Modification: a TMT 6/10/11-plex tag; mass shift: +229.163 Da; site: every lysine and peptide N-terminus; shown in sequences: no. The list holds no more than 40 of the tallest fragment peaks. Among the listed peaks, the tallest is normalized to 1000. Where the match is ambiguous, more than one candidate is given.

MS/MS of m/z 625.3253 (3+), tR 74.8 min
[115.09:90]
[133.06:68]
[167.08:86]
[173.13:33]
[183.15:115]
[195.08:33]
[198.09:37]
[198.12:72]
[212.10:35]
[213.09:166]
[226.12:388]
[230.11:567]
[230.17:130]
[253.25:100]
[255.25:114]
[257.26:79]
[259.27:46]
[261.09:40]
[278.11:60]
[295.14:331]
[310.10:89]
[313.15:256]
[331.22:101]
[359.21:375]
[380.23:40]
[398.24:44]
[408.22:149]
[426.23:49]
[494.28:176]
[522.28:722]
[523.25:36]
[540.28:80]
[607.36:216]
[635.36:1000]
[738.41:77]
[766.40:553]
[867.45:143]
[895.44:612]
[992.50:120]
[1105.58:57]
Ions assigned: 635.36 = b3; 522.28 = b2; 895.44 = b5; 230.11 = y2; 766.40 = b4; 226.12 = int. PQ; 359.21 = b1; 295.14 = int. PQS-H2O; 313.15 = int. PQS; 607.36 = a3; 494.28 = a2; 213.09 = y2-NH3; 867.45 = a5; 230.17 = intact tag; 992.50 = b6; 331.22 = a1; 540.28 = int. PQSIN; 738.41 = a4; 198.12 = int. PQ-CO; 133.06 = y1; 1105.58 = b7; 426.23 = int. LPQS; 261.09 = int. ME; 212.10 = y2-H2O
First choice: EYLMEPLPQSINPN
Confidence in the match: 0.99
Chemical formula: C81[13C]4H133N18[15N]O26S
Calculated mass: 1872.9494 Da
Share of listed intensity explained: 85%
Taxon: Pisum sativum
Stretches of unproven order: P8-N12

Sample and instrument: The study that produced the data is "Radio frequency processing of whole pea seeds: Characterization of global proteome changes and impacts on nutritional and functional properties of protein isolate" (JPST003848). The sample analysed here came from Lathyrus oleraceus subsp. oleraceus. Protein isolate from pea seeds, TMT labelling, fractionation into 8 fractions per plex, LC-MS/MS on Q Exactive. Recorded for this sample: material: seed protein isolate. Protease for the digest: trypsin. Measurements were performed with Q Exactive as the instrument.